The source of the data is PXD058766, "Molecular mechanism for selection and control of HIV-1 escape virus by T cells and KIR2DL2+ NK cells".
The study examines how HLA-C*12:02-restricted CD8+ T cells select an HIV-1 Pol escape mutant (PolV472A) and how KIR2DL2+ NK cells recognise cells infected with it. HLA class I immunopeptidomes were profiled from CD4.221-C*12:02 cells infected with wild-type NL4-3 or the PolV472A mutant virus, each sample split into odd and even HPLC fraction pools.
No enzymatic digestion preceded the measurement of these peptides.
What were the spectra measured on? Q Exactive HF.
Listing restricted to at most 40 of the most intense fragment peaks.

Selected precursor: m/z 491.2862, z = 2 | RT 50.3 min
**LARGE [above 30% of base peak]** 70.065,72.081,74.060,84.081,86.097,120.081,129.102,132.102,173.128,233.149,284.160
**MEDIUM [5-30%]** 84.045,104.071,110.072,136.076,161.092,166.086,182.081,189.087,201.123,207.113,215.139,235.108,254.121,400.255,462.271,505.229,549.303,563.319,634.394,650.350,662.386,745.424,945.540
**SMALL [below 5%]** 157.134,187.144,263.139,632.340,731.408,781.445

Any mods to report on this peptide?
None to report.

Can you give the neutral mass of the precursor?
It comes to 980.558 Da, via (m/z − 1.00728) × 2.

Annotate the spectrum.
132.102 is y1 | 233.149 is y2 | 781.445 is y7 | 201.123 is b2 | 400.255 is b4 | 563.319 is b5 | 662.386 is b6 | 215.139 is y2-H2O | 731.408 is b7-H2O | 173.128 is a2 | 634.394 is a6 | 161.092 is int. ST-CO | 189.087 is int. ST | 207.113 is int. AY-CO | 235.108 is int. AY | 263.139 is int. YV | 462.271 is int. KAYV | 72.081 is Imm-V | 74.060 is Imm-T | 84.081 is Imm-K-NH3 | 86.097 is Imm-L/I | 136.076 is Imm-Y

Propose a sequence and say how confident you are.
SIKAYVSTL [0.99]

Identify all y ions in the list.
y1, y2 and y7.

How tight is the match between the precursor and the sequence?
That is an error of +3.7 ppm, since the calculated m/z is 491.2844.